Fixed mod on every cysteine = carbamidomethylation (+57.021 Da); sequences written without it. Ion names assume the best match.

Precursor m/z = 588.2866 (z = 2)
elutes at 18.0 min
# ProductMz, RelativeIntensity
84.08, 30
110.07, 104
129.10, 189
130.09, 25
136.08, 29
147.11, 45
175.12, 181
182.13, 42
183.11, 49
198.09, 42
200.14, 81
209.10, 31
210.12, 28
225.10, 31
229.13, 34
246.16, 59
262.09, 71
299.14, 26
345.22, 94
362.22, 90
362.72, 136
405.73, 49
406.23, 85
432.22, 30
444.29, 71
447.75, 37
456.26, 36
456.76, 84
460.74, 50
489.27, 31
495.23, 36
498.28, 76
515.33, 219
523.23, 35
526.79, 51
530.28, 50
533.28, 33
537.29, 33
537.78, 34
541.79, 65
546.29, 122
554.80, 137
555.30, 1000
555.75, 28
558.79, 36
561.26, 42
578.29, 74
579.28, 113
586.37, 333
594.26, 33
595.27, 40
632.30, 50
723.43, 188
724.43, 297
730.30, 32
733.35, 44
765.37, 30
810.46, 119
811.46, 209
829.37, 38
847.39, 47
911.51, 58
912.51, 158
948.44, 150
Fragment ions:
y1 175.12
y8 948.44
parent-H2O 2+ 579.28
a2 200.14
y5 632.30
y7 847.39
y6 733.35
y4 561.26
y3 432.22
b2-H2O 210.12
Likeliest peptide: QVTNTAEQER 0.90
Formula: C46H78N16O20; Matched intensity: 13%; Backbone bonds with an ion: 7 of 9; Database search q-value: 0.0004; Neutral mass: 1174.559 Da; Residues the ladder does not order: Q1-V2, Q8-E9
Likely also present: GGM[+15.9949]TSHAAVVAR, 2+, precursor 586.79. Ions: y2 246.16, b3 262.09, y3 345.22, y4 444.29, y5 515.33, y6 586.37, y7 723.43, y8 810.46, y9 911.51

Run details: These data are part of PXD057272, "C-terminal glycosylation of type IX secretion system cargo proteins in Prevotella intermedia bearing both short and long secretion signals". The sample is from Prevotella intermedia ATCC 25611 = DSM 20706. Sample details: strain: ATCC 25611; medium: brain-heart infusion and tryptic soy broth with hemin, vitamin K and cysteine; time: 24 h growth. For digestion, trypsin was used. Recorded on Orbitrap Fusion Lumos.